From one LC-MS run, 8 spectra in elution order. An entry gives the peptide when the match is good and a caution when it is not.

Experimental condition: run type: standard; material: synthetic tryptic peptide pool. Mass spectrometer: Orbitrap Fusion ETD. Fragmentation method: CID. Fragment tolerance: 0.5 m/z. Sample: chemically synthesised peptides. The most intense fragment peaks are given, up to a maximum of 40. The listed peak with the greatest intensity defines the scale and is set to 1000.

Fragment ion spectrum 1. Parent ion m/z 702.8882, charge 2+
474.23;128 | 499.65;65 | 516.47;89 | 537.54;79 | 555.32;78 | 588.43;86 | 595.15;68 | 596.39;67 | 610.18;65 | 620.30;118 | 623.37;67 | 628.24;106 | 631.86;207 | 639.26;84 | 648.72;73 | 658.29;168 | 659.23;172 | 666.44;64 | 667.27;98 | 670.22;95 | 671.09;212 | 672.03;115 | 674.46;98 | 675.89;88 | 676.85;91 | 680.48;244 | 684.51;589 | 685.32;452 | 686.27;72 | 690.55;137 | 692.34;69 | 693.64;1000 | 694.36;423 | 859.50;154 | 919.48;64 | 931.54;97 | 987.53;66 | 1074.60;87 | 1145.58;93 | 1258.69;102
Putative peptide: AASTSKQQETLIK
Est. probability: 99%
Close rivals: none
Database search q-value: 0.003
Annotation: y(4) (474.23), y(10)(2+) (588.43), y(11)(2+) (631.86), b(7) (674.46), p-H2O(2+) (693.64), y(7) (859.50), b(9) (931.54), y(8) (987.53), y(9) (1074.60), b(11) (1145.58), b(12) (1258.69)

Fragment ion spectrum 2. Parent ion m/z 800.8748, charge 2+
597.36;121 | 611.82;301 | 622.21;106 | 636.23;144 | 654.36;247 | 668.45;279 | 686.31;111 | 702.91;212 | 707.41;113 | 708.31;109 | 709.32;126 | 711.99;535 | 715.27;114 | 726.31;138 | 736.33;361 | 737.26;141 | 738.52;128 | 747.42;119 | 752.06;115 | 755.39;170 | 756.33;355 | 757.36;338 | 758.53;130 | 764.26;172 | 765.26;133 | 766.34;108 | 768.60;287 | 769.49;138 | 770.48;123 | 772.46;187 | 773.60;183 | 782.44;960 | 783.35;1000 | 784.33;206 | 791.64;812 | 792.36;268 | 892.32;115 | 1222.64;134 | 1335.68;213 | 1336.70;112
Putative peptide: RHLSQSPDTEALSC[Carbamidomethyl]
Est. probability: 90%
Close rivals: none
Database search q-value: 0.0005
Annotation: b(11)(2+) (611.82), b(5) (622.21), b(12)(2+) (668.45), b(6) (709.32), b(13)(2+) (711.99), p-H2O(2+) (791.64), y(8) (892.32), b(11) (1222.64), b(12) (1335.68), b(12) 13C (1336.70)

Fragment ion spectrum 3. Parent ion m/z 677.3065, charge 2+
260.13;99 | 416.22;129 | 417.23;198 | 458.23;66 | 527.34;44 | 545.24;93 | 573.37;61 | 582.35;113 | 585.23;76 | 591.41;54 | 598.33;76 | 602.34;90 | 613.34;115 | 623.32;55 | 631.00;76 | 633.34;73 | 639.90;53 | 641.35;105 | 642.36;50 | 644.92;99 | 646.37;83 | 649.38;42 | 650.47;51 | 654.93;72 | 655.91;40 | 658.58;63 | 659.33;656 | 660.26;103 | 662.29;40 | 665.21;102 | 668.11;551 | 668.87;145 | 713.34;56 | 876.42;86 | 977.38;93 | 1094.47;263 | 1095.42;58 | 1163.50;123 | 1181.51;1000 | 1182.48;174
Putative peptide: ASFATYQHSTSPG
Est. probability: 99%
Close rivals: none
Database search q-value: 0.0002
Annotation: y(3) (260.13), b(11)-H2O(2+) (582.35), y(6) (585.23), b(11)(2+) (591.41), y(11)(2+) (598.33), b(6)-H2O (623.32), b(12)(2+) (639.90), b(6) (641.35), b(6) 13C (642.36), p-H2O(2+) (668.11), y(7) (713.34), y(8) (876.42), y(9) (977.38), b(10) (1094.47), b(10) 13C (1095.42), b(11)-H2O (1163.50), b(11) (1181.51), b(11) 13C (1182.48)

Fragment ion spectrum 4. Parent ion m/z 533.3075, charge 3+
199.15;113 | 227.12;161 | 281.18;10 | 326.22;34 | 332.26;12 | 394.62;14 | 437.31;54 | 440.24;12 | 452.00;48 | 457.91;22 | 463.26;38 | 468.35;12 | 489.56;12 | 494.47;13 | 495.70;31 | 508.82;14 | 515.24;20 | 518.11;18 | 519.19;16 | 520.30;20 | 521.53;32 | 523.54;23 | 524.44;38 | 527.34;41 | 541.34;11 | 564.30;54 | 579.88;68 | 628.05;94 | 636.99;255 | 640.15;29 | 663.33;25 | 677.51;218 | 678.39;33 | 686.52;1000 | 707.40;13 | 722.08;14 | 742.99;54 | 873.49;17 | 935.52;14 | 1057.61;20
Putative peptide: ILVNTPSPLVTGLHH
Est. probability: 99%
Close rivals: none
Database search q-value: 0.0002
Annotation: a(2) (199.15), b(2) (227.12), b(3) (326.22), y(8)(2+) (437.31), b(4) (440.24), y(13)(3+) (457.91), y(4) (463.26), y(14)(3+) (495.70), y(10)-H2O(2+) (520.30), b(5)-NH3 (524.44), p-H2O(3+) (527.34), b(5) (541.34), y(5) (564.30), y(11)(2+) (579.88), y(12)-H2O(2+) (628.05), y(12)(2+) (636.99), y(6) (663.33), y(13)-H2O(2+) (677.51), y(13)(2+) (686.52), y(14)(2+) (742.99), y(8) (873.49), b(9) (935.52), y(10) (1057.61)

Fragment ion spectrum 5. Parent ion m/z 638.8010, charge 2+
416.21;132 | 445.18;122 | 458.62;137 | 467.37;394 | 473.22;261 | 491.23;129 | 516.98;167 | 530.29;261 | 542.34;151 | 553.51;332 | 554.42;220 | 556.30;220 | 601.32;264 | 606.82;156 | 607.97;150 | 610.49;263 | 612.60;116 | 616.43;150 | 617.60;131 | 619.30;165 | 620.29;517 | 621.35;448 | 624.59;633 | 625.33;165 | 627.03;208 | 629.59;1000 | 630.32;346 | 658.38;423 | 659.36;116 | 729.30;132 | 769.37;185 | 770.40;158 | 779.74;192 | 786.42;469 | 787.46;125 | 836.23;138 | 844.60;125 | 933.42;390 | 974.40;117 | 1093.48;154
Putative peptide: EDVFQQNHLF
Est. probability: 99%
Close rivals: none
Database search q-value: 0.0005
Annotation: y(3) (416.21), y(7)(2+) (467.37), b(4)-H2O (473.22), b(4) (491.23), y(8)(2+) (516.98), y(4) (530.29), b(9)(2+) (556.30), b(5)-H2O (601.32), b(5) (619.30), p-H2O(2+) (629.59), y(5) (658.38), y(5) 13C (659.36), b(6)-H2O (729.30), y(6)-NH3 (769.37), y(6) (786.42), y(6) 13C (787.46), y(7) (933.42), b(9)-H2O (1093.48)

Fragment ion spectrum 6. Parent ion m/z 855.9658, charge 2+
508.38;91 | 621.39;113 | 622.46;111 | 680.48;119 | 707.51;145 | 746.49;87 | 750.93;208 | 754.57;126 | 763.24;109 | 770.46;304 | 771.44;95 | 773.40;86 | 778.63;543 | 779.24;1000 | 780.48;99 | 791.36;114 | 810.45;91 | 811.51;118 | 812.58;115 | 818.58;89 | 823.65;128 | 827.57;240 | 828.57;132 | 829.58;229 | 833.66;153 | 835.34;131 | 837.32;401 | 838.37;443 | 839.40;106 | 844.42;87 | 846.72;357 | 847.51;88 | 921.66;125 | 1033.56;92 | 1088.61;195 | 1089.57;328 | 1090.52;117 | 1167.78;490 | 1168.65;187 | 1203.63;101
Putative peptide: PISPIGLEEDTIIASR
Est. probability: 50%
Close rivals: none
Annotation: b(5) (508.38), y(13)(2+) (707.51), y(14)(2+) (750.93), p-H2O(2+) (846.72), y(9) (1033.56), y(11) (1203.63)

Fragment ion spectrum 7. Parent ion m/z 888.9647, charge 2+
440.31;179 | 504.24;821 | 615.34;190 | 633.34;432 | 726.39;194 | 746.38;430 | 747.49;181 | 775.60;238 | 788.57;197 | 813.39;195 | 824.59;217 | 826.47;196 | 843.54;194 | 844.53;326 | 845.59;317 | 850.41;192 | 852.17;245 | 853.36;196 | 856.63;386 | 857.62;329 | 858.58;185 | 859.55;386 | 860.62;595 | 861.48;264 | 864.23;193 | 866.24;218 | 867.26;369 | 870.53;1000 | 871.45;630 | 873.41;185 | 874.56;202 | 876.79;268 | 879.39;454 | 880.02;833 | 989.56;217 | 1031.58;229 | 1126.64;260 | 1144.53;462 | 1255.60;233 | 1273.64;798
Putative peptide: DTAGGFQQLLLEPM[Oxidation]LK
Est. probability: 90%
Close rivals: none
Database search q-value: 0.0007
Annotation: y(4) (504.24), y(5)-H2O or y(10)(2+) (615.34), y(5) (633.34), y(6) (746.38), y(6) 13C (747.49), y(7) (859.55), p-H2O(2+) (880.02), b(10) (1031.58), b(11)-H2O (1126.64), b(11) (1144.53), b(12)-H2O (1255.60), b(12) (1273.64)

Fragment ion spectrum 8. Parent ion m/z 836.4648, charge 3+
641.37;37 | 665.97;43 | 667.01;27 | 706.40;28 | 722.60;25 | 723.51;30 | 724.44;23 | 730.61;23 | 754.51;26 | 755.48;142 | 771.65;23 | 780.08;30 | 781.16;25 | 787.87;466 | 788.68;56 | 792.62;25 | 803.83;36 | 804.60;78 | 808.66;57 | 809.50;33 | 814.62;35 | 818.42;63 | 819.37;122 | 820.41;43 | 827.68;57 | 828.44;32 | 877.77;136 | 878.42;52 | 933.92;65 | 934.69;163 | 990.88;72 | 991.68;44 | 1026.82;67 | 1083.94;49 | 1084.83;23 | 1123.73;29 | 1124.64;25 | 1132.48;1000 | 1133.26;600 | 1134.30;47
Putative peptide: FPPDAILFYIPQIVQALRYDK
Est. probability: 90%
Close rivals: none
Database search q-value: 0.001
Annotation: b(6) (641.37), y(11)(2+) (665.97), b(7) (754.51), y(19)(3+) (755.48), y(20)(3+) (787.87), y(14)(2+) (877.77), y(19)(2+) (1132.48)